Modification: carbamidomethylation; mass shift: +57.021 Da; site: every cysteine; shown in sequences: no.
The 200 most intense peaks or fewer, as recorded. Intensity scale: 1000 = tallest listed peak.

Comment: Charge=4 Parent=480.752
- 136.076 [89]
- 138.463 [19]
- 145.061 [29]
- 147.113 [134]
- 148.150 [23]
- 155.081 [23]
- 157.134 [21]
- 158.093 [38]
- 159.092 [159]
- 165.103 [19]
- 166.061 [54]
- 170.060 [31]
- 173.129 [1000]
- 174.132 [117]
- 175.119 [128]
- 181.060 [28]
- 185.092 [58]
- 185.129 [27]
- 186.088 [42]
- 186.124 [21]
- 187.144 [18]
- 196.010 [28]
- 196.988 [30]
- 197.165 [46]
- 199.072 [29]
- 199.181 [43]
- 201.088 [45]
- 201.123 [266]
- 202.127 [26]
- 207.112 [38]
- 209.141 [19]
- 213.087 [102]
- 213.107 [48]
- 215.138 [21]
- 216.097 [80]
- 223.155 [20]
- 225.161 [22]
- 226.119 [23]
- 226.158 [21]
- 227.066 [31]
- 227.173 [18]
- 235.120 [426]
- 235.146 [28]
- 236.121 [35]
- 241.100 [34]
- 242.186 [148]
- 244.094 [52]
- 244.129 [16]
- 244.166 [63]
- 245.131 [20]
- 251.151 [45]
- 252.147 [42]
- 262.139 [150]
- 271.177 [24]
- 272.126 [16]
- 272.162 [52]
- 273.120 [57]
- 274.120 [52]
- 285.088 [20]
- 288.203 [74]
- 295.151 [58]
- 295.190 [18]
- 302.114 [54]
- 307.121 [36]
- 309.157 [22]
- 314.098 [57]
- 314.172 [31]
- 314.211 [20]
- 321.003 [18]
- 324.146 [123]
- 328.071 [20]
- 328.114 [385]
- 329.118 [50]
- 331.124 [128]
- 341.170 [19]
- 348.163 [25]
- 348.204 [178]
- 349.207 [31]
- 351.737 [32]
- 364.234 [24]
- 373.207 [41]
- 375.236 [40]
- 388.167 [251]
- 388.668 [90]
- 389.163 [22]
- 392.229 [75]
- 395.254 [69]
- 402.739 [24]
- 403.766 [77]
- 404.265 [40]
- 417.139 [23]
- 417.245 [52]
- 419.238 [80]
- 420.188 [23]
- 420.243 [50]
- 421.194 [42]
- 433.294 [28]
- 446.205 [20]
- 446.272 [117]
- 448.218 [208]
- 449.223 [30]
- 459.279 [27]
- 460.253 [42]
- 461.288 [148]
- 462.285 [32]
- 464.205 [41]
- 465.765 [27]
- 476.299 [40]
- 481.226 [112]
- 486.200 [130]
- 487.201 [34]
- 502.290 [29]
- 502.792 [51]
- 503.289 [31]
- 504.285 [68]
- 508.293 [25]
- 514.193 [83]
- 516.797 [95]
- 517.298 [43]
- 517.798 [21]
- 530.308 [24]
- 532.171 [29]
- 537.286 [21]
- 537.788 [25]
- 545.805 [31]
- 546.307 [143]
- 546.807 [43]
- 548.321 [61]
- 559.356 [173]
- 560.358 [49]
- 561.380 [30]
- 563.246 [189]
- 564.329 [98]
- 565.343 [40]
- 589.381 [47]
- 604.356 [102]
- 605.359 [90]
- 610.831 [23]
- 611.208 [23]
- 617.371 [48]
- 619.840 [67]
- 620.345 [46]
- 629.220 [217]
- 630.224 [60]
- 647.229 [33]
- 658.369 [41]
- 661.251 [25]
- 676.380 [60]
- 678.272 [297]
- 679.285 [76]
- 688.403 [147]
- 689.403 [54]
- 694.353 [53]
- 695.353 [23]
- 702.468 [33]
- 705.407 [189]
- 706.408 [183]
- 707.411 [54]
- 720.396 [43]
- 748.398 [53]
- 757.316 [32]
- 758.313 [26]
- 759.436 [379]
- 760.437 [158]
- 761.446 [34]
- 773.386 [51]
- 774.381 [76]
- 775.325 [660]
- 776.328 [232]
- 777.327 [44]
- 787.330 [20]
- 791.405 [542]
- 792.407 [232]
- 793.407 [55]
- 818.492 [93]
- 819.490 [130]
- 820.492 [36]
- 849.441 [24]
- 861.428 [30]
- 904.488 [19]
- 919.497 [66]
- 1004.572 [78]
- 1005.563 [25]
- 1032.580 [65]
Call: LKPHLLSQDLPDDWDK
Confidence: very strong, 99%
PTMs: none
Molecular formula: C87H134N22O27
Share of listed intensity explained: 34%
From protein: Protein disulfide-isomerase (M513_06612, A0A085N2H7)
Protein positions: 347-362
Order not shown by the fragments: L1-K2, P3-H4
Ion assignments: 147.113 -> y1 | 159.092 -> imm(W) | 216.097 -> y3-NH3^2+ | 225.161 -> b2-NH3 | 242.186 -> b2 | 244.129 -> y2-H2O | 262.139 -> y2 | 273.120 -> y4-H2O^2+ | 328.114 -> internal-PDD | 329.118 -> internal-PDD isotope | 331.124 -> y5-NH3^2+ | 348.204 -> internal-PHL | 349.207 -> internal-PHL isotope | 351.737 -> b6^2+ | 364.234 -> internal-HLL | 388.167 -> y6^2+ | 388.668 -> y6^2+ isotope | 395.254 -> b7^2+ | 417.139 -> internal-DDW | 448.218 -> y3 | 449.223 -> y3 isotope | 459.279 -> b8^2+ | 461.288 -> internal-PHLL | 476.299 -> b4 | 514.193 -> internal-PDDW | 516.797 -> b9^2+ | 517.298 -> b9^2+ isotope | 517.798 -> b9^2+ 2nd isotope | 532.171 -> internal-DDWD | 548.321 -> internal-PHLLS | 563.246 -> y4 | 564.329 -> b10-H2O^2+ | 589.381 -> b5 | 629.220 -> internal-PDDWD | 630.224 -> internal-PDDWD isotope | 661.251 -> y5-NH3 | 676.380 -> internal-PHLLSQ | 678.272 -> y5 | 702.468 -> b6 | 757.316 -> y6-H2O | 758.313 -> y6-H2O isotope | 775.325 -> y6 | 776.328 -> y6 isotope | 777.327 -> y6 2nd isotope | 1032.580 -> b9

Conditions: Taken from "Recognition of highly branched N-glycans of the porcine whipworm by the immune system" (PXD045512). Biological source: Trichuris suis. The protease used was trypsin. Spectra from Q Exactive.